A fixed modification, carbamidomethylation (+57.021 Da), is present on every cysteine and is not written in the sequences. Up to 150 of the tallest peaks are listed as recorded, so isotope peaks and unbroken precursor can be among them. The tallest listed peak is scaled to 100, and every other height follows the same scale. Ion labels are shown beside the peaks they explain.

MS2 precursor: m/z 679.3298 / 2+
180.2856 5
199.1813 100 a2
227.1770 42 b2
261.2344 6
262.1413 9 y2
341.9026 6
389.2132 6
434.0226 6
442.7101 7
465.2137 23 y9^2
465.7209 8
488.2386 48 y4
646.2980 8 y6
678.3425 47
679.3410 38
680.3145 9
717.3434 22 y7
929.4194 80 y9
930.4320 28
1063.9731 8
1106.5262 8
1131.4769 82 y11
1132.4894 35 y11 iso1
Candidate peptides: {"IISDPDAGTPEDK": 0.99}
Elemental formula: C57H92N14O24 | Mass error: +3.1 ppm | Protein: Sec1 family domain-containing protein 1 (SCFD1, Q8WVM8) | Residues: 441-453 | Organism: Homo sapiens | Order taken from the database: S3-D4, P5-D6, G8-T9, P10-E11, D12-K13

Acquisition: The sample comes from Homo sapiens. Dissociation method: HCD.